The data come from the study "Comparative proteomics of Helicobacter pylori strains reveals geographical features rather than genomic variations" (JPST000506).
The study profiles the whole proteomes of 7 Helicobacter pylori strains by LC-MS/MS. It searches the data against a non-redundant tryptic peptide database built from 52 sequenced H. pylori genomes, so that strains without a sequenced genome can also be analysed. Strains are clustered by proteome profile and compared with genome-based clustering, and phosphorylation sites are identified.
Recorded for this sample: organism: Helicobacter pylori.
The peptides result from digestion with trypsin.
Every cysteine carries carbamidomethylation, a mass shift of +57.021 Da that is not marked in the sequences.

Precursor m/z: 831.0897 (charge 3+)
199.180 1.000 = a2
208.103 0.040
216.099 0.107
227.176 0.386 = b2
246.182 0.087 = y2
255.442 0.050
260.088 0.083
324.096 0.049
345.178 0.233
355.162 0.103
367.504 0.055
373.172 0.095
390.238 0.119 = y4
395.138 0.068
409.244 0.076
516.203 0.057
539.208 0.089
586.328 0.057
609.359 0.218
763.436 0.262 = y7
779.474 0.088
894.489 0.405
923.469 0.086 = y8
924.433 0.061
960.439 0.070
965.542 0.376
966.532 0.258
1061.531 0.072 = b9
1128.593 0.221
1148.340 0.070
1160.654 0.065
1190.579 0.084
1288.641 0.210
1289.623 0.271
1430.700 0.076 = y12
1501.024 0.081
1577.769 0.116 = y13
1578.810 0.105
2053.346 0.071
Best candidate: LIEESQTLFLQEHCPYLSGVK
Match probability: 90%
Modifications: only the fixed ones
Calculated monoisotopic mass: 2490.2465 Da
Precursor mass error: +0.3 ppm
Matched intensity: 37%
Bonds covered: 7 of 20
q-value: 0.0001